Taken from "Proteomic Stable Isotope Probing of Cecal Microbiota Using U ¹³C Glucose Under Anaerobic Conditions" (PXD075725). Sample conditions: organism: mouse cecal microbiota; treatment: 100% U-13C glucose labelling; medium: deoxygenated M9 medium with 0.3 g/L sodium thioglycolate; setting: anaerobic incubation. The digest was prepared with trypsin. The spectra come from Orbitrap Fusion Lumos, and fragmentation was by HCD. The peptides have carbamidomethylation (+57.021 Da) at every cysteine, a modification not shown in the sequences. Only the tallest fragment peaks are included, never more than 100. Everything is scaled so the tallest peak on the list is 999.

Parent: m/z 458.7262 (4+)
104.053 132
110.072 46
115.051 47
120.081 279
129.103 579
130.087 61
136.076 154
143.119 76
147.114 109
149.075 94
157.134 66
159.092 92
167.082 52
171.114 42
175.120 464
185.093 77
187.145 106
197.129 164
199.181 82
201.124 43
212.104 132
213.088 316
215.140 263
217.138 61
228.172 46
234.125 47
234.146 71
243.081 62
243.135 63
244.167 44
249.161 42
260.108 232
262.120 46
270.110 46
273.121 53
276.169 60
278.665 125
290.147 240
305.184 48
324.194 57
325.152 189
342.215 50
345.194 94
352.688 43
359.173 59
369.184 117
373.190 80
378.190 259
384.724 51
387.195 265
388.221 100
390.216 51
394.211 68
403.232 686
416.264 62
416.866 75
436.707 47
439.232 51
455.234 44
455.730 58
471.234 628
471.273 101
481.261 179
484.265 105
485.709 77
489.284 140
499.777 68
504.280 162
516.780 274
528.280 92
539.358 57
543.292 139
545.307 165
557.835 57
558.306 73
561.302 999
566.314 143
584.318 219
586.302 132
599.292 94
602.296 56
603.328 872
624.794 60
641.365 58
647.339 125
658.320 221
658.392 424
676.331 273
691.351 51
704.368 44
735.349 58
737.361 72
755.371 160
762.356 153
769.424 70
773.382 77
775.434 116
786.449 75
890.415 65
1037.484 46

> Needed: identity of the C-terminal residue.
R (arginine).

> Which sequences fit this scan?
ARQDIPNFQYDAHTR - secure

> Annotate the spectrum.
* 175.120 = y1
* 276.169 = y2
* 484.265 = y4
* 599.292 = y5
* 762.356 = y6
* 890.415 = y7
* 1037.484 = y8
* 624.794 = y10 2+
* 416.866 = y10 3+
* 471.234 = b4
* 584.318 = b5
* 234.125 = y4-NH3 2+
* 436.707 = y7-H2O 2+
* 110.072 = H immonium
* 120.081 = F immonium
* 136.076 = Y immonium
Likely co-fragmented peptide: GGVKFNPDGTLDR (3+, m/z 459.24): b2 115.051, y2 290.147, b4 342.215, y3 403.232, b5 489.284, y4 504.280, y5 561.302, b6 603.328, y6 676.331, y7 773.382